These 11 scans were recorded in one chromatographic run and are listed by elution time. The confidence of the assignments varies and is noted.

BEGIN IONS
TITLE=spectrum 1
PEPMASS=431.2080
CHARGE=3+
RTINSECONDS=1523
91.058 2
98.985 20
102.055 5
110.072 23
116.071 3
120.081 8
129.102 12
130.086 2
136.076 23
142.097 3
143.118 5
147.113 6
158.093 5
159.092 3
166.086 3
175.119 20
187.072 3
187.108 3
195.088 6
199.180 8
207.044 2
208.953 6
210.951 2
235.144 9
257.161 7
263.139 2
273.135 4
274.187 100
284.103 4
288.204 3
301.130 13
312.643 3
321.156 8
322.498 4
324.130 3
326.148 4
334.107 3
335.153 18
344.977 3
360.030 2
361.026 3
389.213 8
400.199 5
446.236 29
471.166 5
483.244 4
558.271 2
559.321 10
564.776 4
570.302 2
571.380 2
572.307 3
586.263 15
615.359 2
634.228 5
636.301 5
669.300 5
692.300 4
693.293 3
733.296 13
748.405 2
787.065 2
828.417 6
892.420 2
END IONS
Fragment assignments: none
Likeliest peptide: no peptide assigned
Neutral mass: 1290.602 Da

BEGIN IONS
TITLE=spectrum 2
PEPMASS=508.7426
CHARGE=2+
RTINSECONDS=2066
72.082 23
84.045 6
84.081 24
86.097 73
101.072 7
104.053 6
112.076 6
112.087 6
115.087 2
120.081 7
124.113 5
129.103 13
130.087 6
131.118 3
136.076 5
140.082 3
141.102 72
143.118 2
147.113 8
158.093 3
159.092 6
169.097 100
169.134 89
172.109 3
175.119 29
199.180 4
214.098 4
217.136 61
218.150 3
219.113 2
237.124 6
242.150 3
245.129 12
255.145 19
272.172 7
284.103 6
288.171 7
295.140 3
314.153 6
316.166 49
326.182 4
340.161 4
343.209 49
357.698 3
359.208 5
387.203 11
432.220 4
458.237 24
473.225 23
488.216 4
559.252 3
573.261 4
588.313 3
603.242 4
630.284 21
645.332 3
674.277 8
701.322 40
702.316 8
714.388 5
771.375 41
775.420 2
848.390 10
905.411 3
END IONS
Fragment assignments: none
Likeliest peptide: no reliable match
Neutral mass: 1015.471 Da

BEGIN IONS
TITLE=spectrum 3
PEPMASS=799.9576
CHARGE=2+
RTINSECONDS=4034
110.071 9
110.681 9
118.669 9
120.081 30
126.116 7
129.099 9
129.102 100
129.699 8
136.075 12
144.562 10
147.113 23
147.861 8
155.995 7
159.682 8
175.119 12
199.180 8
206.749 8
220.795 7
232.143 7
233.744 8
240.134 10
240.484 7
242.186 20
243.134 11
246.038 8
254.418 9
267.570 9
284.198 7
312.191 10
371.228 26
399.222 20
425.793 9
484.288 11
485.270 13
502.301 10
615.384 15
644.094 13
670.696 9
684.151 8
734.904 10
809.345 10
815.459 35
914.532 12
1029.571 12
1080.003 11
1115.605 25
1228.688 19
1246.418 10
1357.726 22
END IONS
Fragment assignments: none
Likeliest peptide: no reliable match
Neutral mass: 1597.901 Da

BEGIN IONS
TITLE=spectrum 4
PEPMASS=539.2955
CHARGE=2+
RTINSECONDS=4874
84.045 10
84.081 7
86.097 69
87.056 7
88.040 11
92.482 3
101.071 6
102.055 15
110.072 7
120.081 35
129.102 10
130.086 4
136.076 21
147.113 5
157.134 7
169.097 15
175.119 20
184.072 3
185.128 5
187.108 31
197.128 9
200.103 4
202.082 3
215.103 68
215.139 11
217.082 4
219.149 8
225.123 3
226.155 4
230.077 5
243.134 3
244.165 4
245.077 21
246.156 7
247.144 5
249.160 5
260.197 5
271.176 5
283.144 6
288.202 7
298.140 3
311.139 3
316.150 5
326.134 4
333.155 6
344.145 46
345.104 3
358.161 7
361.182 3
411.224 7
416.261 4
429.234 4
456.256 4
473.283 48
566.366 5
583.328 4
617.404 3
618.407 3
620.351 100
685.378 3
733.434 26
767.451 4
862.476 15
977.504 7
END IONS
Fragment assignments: none
Likeliest peptide: not identified
Neutral mass: 1076.576 Da

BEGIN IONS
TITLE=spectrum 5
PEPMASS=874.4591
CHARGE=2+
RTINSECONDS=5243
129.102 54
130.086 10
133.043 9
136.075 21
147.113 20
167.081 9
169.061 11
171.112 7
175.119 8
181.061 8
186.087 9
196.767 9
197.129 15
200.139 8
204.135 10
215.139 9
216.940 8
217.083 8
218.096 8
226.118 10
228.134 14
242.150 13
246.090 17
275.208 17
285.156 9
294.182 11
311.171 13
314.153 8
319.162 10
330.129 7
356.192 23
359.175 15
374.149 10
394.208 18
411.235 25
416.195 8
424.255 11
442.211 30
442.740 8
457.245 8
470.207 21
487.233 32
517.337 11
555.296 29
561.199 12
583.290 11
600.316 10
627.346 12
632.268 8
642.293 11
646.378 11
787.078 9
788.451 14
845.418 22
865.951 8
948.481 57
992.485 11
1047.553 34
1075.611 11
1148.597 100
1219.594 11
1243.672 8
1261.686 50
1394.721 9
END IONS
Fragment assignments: none
Likeliest peptide: no peptide assigned
Neutral mass: 1746.904 Da

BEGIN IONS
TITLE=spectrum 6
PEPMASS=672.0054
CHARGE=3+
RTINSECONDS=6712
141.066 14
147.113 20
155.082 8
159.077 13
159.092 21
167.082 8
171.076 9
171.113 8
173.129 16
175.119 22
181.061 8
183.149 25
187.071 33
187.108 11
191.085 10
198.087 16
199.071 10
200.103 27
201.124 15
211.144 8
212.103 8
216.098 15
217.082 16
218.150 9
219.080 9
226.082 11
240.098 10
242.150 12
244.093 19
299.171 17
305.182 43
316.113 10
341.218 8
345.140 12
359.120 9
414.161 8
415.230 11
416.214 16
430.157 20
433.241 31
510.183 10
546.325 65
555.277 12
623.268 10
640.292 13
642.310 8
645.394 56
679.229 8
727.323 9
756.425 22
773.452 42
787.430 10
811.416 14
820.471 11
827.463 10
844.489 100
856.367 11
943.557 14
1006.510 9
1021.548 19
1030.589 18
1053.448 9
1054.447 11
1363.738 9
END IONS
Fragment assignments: none
Likeliest peptide: no reliable match
Neutral mass: 2012.994 Da

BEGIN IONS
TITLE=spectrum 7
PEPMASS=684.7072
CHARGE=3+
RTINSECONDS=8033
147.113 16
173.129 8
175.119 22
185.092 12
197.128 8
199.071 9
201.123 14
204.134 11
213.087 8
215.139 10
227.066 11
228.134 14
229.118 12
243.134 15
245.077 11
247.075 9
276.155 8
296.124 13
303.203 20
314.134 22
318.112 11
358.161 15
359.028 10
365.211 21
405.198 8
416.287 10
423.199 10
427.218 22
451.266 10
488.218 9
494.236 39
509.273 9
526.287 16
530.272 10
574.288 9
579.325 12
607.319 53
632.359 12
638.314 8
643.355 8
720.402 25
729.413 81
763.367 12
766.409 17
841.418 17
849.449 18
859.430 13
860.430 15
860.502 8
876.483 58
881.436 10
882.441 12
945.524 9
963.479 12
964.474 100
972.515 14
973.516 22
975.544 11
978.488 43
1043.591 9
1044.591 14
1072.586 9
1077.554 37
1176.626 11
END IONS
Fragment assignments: none
Likeliest peptide: none found
Neutral mass: 2051.100 Da
Part of the spectrum fits: RFPELESLVPDSLDYIR/3 at m/z 683.70, with y1 175.119, y3 451.266, b4 530.272, b5 643.355, y6 766.409, b7 859.430, y7 881.436, b8 972.515, y8 978.488, y9 1077.554

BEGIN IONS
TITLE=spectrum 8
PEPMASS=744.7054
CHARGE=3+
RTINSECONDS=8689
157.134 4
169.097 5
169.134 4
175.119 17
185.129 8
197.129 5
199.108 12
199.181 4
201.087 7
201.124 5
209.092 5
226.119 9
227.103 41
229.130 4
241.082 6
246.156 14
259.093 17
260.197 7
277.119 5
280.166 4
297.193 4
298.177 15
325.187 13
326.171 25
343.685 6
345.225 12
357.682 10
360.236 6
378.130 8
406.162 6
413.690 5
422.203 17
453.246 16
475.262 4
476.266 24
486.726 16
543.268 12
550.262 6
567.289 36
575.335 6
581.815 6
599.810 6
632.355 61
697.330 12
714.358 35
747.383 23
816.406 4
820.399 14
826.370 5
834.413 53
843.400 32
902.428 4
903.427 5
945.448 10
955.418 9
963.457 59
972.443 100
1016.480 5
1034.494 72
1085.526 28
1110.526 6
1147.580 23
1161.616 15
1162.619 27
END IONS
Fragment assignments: none
Likeliest peptide: unassigned
Neutral mass: 2231.094 Da

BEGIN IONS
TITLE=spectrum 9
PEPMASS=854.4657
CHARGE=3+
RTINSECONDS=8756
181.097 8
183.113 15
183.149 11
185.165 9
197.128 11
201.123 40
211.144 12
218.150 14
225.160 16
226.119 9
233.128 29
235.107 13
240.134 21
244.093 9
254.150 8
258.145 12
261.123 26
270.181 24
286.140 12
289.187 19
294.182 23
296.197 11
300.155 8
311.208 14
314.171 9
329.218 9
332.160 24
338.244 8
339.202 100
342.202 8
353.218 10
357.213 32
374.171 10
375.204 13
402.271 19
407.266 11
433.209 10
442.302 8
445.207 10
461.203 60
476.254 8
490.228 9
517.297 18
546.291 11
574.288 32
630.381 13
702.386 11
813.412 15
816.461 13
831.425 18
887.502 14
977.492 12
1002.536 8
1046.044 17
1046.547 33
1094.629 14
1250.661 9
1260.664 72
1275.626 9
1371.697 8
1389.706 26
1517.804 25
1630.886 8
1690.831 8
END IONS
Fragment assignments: none
Likeliest peptide: no confident match
Neutral mass: 2560.375 Da

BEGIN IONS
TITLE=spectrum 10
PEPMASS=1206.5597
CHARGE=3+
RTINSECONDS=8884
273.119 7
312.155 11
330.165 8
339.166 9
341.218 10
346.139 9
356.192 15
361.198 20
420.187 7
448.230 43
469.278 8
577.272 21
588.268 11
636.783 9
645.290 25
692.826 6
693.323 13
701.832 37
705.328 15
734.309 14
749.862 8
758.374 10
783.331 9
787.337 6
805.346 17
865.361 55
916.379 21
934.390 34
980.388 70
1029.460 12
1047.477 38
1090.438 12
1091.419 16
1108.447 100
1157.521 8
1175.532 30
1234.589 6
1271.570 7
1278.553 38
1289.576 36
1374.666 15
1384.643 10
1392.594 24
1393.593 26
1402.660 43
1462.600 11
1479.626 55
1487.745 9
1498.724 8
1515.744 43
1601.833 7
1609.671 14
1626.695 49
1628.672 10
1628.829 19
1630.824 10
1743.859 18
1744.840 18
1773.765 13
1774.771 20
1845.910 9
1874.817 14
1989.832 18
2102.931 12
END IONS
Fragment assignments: none
Likeliest peptide: unknown
Neutral mass: 3616.657 Da

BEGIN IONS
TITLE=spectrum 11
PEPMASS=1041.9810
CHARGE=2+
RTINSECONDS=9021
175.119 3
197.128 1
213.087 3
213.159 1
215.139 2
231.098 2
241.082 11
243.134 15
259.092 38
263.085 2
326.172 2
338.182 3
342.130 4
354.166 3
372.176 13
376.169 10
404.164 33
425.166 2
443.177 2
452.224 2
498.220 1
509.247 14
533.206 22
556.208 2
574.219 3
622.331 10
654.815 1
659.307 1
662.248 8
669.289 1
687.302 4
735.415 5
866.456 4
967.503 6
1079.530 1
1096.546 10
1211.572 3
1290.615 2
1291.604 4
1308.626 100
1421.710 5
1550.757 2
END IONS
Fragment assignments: none
Likeliest peptide: unassigned
Neutral mass: 2081.947 Da

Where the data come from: Taxonomy: Dicentrarchus labrax. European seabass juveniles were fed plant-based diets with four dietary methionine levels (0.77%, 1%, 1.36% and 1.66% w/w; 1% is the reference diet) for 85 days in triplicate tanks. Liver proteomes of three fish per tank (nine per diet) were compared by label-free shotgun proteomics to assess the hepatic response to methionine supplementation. Cleaved with trypsin. Instrument: Q Exactive.